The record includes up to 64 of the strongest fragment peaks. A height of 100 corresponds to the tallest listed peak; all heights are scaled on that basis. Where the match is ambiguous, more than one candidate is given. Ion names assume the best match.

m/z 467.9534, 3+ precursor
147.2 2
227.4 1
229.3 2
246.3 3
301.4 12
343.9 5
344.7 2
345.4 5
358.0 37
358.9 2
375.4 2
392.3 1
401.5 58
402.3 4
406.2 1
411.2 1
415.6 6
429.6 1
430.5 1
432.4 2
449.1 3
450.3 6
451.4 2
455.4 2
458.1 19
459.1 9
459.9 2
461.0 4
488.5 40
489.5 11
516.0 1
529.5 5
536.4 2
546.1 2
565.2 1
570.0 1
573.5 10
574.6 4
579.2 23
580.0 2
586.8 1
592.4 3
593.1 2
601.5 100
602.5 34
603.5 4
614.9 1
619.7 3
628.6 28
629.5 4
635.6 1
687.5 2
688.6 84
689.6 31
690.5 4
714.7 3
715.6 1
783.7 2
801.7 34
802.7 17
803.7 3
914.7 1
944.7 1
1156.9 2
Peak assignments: y2-NH3 = 229.3; y2 = 246.3; b5 2+ = 301.4; y3 = 345.4; b6 2+ = 358.0; y7 2+ = 401.5; b7 2+ = 415.6; y8-H2O 2+ = 449.1; y8 2+ = 458.1; b4 = 488.5; b4 isotope = 489.5; b9 2+ = 529.5; y5 = 573.5; y5 isotope = 574.6; b10 2+ = 579.2; b5 = 601.5; b5 isotope = 602.5; b11-H2O 2+ = 619.7; b11 2+ = 628.6; y6 = 688.6; y6 isotope = 689.6; b6 = 714.7; b6 isotope = 715.6; y7 = 801.7; y7 isotope = 802.7; b8 = 944.7
Likeliest peptide: RFALLLDDLVVK - 99%
PTMs: none | Precursor mass error: -0.5 ppm | Backbone bonds with an ion: 8 of 11 | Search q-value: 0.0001 | Observed mass: 1400.838 Da

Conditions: The sample was taken from Selaginella moellendorffii. Sample details: run type: fraction series; material: green tissue; extract: native protein extract, size exclusion chromatography; fraction: SEC fraction 26. Cleaved with trypsin. Measured on Orbitrap Fusion Lumos. Fragment tolerance: 0.5 m/z.